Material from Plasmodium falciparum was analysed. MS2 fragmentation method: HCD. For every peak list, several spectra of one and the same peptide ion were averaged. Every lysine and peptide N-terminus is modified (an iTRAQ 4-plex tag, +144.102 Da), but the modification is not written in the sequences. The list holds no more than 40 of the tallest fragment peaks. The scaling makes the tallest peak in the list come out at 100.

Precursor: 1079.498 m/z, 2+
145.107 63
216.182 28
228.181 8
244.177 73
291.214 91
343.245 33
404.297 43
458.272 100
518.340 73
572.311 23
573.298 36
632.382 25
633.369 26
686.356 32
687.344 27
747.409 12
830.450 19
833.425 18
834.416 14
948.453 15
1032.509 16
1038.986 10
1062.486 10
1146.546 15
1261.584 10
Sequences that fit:
1. VVDNNFNNSDMNNNMK (good, 90%)
Modifications: only the fixed ones; Molecular formula: C82[13C]6H140N26[15N]2O31S2; Monoisotopic mass: 2156.9823 Da; Bonds covered: 7 of 15; Stretches of unproven order: N7-M15
Assignments: 145.107 whole tag, 216.182 a1, 244.177 b1, 291.214 y1, 343.245 b2, 458.272 b3, 572.311 b4, 686.356 b5, 833.425 b6, 834.416 b6 isotope